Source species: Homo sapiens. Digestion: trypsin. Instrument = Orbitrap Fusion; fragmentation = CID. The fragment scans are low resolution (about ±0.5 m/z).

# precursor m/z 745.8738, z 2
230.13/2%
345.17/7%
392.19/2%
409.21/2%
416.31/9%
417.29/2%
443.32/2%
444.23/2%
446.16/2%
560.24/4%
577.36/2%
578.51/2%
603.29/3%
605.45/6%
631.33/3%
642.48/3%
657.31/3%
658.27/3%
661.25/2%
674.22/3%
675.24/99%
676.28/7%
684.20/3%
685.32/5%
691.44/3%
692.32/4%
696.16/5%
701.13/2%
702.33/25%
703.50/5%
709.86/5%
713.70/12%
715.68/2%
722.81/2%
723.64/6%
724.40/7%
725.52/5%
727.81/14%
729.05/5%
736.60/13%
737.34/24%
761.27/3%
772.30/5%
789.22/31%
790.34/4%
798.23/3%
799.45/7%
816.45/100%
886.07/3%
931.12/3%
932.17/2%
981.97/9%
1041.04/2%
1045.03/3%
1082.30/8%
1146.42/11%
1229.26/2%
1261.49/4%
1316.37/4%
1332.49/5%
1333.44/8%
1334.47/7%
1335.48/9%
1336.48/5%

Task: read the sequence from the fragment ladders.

The 2+ precursor at m/z 745.8738 corresponds to a neutral mass of 1489.733 Da.

The y series is read from the C-terminus and starts from water plus a proton (19.018):
y(n) 409.21: +390.19 = residues not identified by this step
y(n) 605.45: +196.24 = a mass that would fit P + V
y(n) 702.33: +96.88 = P
y(n) 816.45: +114.12 = N
y(n) 1146.42: +329.97 = residues not identified by this step
The gap from the last y ion to the whole peptide (MH+) is 344.32, which corresponds to D with the terminal +229.16

b ions read from the N-terminal end; the starting point is a proton (1.007):
b1 345.17: +344.16 = D with the terminal +229.16
b2 446.16: +100.99 = T
b3 560.24: +114.08 = N
b4 675.24: +115.00 = D
b5 789.22: +113.98 = N
b(n) 1082.30: +293.08 = a mass that would fit H + R
b(n) 1316.37: +234.07 = a mass that would fit A + Y, or F + S, or H + P, or M(+15.99) + S
From the last b ion up to MH+ less water: 156.36 = R

Sequence with mass gaps: [TMT6plex]-DTNDNP[196.24][234.07]R.

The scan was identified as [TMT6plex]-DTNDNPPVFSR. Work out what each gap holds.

PV accounts for the 196.24 gap (calc. 196.121).
FS accounts for the 234.07 gap (calc. 234.100).
The whole peptide comes to 1489.736 Da, against 1489.733 measured.

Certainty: 0.99
Annotation: 816.45 (y7); 675.24 (b4); 789.22 (b5); 702.33 (y6); 736.60 (precursor-18(2+)); 1146.42 (y10); 1082.30 (b8); 676.28 (b4+i); 345.17 (b1); 799.45 (y7-17); 605.45 (y5); 772.30 (b5-17); 685.32 (y6-17); 703.50 (y6+i); 560.24 (b3); 790.34 (b5+i); 1316.37 (b10); 658.27 (b4-17); 657.31 (b4-18); 761.27 (a5); 446.16 (b2); 409.21 (y3); 392.19 (y3-17)